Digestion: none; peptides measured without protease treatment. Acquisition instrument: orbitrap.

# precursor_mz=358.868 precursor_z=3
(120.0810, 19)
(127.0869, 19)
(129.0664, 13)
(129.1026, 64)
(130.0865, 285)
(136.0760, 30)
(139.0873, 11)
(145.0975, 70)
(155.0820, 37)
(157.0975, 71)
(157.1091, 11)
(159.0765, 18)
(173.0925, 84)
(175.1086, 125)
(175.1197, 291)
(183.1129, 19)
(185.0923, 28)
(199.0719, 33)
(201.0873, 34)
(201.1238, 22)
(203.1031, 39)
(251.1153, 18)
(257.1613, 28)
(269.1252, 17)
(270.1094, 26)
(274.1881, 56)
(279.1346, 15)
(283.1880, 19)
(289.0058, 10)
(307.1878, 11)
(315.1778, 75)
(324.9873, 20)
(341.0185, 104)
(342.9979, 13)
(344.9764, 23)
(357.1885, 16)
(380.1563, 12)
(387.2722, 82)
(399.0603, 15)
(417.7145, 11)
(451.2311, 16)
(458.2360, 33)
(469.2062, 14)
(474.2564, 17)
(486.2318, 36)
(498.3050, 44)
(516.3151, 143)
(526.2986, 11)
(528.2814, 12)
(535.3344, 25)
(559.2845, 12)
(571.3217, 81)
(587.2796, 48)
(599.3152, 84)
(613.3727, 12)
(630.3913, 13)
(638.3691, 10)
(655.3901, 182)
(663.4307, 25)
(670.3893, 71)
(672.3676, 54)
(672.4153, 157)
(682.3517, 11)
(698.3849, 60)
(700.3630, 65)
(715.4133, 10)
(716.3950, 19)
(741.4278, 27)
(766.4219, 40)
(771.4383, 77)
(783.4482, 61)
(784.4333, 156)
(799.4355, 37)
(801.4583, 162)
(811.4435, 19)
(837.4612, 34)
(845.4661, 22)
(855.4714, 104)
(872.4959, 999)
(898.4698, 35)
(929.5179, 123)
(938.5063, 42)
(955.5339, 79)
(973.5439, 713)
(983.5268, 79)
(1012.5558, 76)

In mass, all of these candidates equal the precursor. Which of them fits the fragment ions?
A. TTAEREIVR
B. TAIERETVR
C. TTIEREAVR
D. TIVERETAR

A.

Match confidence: 0.99
Fragment assignments:
TA-CO internal 145.0975
TA-H2O internal 155.0820
y1-H2O 157.1091
TA internal 173.0925
a2 175.1086
y1 175.1197
b2-H2O 185.0923
AE internal 201.0873
b2 203.1031
y2-NH3 257.1613
y2 274.1881
AER internal 357.1885
y3 387.2722
TAER internal 458.2360
AERE internal 486.2318
y4-H2O 498.3050
y4 516.3151
EREI internal 528.2814
b5 559.2845
y5-NH3 655.3901
y5 672.4153
y6-H2O 783.4482
y6-NH3 784.4333
y6 801.4583
y7-NH3 855.4714
y7 872.4959
y8-H2O 955.5339
y8 973.5439